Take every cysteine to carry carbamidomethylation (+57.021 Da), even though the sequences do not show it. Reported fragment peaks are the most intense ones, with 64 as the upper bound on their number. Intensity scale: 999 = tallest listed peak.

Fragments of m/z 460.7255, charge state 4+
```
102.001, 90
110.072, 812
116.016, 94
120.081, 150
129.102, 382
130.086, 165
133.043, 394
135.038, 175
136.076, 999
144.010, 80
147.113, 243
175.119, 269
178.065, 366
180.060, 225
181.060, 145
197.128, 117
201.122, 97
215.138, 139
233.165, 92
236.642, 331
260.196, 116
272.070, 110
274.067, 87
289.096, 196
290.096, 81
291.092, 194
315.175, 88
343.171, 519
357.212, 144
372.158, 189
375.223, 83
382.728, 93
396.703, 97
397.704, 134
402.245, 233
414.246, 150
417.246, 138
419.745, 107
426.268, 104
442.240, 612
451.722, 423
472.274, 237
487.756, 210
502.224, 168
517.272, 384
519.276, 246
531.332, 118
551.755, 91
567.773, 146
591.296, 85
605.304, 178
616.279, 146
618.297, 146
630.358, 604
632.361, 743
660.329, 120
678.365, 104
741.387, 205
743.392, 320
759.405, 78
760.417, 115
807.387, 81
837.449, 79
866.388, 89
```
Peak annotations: y1 +K 147.113; y2 +L 260.196; y3 +S(fo) 375.223; y4 +P 472.274; y4++ 236.642; y7 +VEH 837.449; y8++ +H 487.756; y9++ +C 567.773; y10++ +T 618.297; b3 +RGE 343.171; b4 +V 442.240; b5 +Y 605.304; b7 +TC 866.388; b8++ +H 502.224; b9++ +V 551.755; b10++ +E 616.279; y1-H2O 129.102; y1-NH3 130.086; y3-H2O 357.212; a3 315.175; a4 414.246; immonium H 110.072; immonium C(cam) 133.043; immonium Y 136.076
Plausible peptides:
* RGEVYTCHVEHPS(fo)LK	very likely, 90%
Formula: C79H122N24O25S
Calculated monoisotopic mass: 1838.8734 Da
Explained intensity: 47%
Cleavages seen: 12 of 14
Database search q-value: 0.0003
Observed mass: 1838.873 Da
Stretches of unproven order: R1-E3

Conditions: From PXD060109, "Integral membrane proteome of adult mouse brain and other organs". Organism(s): Mus musculus. Experimental condition: genotype: wild type; material: spleen; extract: integral membrane fraction (carbonate-extracted); time: adult. Peptides were generated by digestion with trypsin.